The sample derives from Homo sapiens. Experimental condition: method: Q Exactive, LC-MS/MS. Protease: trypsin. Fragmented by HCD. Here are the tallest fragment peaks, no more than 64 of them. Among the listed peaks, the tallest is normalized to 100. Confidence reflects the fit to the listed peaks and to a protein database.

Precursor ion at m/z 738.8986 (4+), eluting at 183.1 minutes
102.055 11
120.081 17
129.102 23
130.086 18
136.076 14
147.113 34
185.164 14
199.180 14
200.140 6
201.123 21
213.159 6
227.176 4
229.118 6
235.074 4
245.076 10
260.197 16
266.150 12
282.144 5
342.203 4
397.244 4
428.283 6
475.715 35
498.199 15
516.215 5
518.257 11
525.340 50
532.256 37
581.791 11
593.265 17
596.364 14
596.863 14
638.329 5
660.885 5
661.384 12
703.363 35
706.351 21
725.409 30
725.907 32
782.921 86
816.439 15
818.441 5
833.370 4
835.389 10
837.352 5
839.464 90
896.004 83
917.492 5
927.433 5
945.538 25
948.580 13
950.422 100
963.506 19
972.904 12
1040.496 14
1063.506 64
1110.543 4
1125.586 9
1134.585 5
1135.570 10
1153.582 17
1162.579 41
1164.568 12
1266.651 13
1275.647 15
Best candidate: YRGSEIEDLVLLDEESRPVNLPPALK (secure)
Molecular formula: C131H214N34O43; Mass error: +1.7 ppm; Source protein: CDKN2A-interacting protein (CDKN2AIP, Q9NXV6); Protein positions: 549-574; Taxon: Homo sapiens; Measured neutral mass: 2951.565 Da
Peak labels: immonium E (102.055) | y1-H2O (129.102) | y1-NH3 (130.086) | immonium Y (136.076) | y1 (147.113) | int. LV-CO (185.164) | int. LL-CO (199.180) | int. DL-CO (201.123) | int. LV (213.159) | int. LL (227.176) | int. DL (229.118) | int. ED (245.076) | y2 (260.197) | int. PPA (266.150) | int. LLD (342.203) | y4 (428.283) | b8++ (475.715) | y5 (525.340) | b9++ (532.256) | b10++ (581.791) | b5 (593.265) | y11++ (596.364) | y11++ isotope (596.863) | b11++ (638.329) | y12++ (660.885) | b6 (706.351) | y13++ (725.409) | y13++ isotope (725.907) | y14++ (782.921) | b7 (835.389) | y15++ (839.464) | y16++ (896.004) | y17++ (945.538) | y9 (948.580) | b8 (950.422) | b9 (1063.506) | a10 (1134.585) | b10 (1162.579) | b11 (1275.647)